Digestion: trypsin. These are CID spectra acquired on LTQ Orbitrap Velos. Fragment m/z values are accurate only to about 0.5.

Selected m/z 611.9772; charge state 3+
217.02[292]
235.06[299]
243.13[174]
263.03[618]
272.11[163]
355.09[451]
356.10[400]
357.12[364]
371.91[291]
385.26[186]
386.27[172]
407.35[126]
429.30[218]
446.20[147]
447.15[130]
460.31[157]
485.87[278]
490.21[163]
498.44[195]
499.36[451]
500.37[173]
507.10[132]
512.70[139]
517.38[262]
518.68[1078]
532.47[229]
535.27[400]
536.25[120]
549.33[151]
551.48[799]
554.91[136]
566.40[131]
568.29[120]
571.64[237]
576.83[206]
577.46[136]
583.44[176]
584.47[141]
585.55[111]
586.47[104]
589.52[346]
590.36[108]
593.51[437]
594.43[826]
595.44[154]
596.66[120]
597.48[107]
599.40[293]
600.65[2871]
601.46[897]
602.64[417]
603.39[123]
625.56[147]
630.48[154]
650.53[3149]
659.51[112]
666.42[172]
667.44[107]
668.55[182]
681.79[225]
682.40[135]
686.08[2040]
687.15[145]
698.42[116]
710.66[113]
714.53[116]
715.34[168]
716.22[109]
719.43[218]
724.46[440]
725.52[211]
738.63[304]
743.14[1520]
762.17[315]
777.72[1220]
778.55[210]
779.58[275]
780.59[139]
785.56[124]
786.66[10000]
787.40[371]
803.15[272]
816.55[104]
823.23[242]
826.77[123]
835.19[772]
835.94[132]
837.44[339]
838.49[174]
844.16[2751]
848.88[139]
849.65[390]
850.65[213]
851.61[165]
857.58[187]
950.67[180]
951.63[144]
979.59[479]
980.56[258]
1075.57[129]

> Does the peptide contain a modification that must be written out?
Negative.

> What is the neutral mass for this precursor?
1832.910 Da, from (m/z − 1.00728) × 3.

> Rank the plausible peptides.
1) FDSNAVVMIDKDLNPR (0.99)

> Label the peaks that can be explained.
y4 = 499.36, y7²⁺ = 429.30, y8²⁺ = 485.87, y9²⁺ = 551.48, y10²⁺ = 600.65, y11²⁺ = 650.53, y12²⁺ = 686.08, y13²⁺ = 743.14, y14²⁺ = 786.66, y15²⁺ = 844.16, b2 = 263.03, b5 = 535.27, y6-H2O = 724.46, y14-H2O²⁺ = 777.72, y14-H2O³⁺ = 518.68, a2 = 235.06, y4 13C = 500.37, b5 13C = 536.25

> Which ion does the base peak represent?
The ion observed at m/z 786.66 is y14²⁺. It represents the last 14 residues (SNAVVMIDKDLNPR), charge 2+.